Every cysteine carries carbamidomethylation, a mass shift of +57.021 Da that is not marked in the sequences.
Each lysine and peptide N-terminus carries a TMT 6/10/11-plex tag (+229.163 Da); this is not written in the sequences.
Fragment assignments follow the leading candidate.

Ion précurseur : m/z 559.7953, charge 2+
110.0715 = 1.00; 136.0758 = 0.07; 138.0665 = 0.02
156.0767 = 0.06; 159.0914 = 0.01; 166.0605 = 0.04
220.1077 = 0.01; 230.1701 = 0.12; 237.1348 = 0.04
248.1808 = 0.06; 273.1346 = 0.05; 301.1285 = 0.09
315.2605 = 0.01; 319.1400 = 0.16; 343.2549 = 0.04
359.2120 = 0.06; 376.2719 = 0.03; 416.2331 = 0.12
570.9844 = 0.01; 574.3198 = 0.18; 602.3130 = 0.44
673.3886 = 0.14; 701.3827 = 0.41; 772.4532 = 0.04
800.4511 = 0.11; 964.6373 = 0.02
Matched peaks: 319.1400 y2 +HY | 359.2120 b1 +E | 416.2331 b2 +G | 602.3130 b3 +W | 701.3827 b4 +V | 800.4511 b5 +V | 301.1285 y2-H2O | 574.3198 a3 | 673.3886 a4 | 772.4532 a5 | 237.1348 int VH | 110.0715 imm(H) | 136.0758 imm(Y) | 159.0914 imm(W) | 230.1701 whole tag
Top hit: EGWVVHY, 95%
Elemental formula: C51[13C]4H76N11[15N]O13 | Theoretical neutral mass: 1117.5759 Da | Error: +0.1 ppm | From protein: Serine/threonine-protein kinase D2 (PRKD2, Q9BZL6) | Location: 401-407 | Organism: Homo sapiens | Peptide ends: one end was not made by the enzyme

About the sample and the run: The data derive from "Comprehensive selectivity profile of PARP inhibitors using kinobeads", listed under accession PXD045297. The sample was prepared from Homo sapiens. Sample conditions: material: lysate mix of HEK293, K-562, HepG2 cells and placenta; method: kinobeads pull-down, TMT labelled. The digestion used trypsin.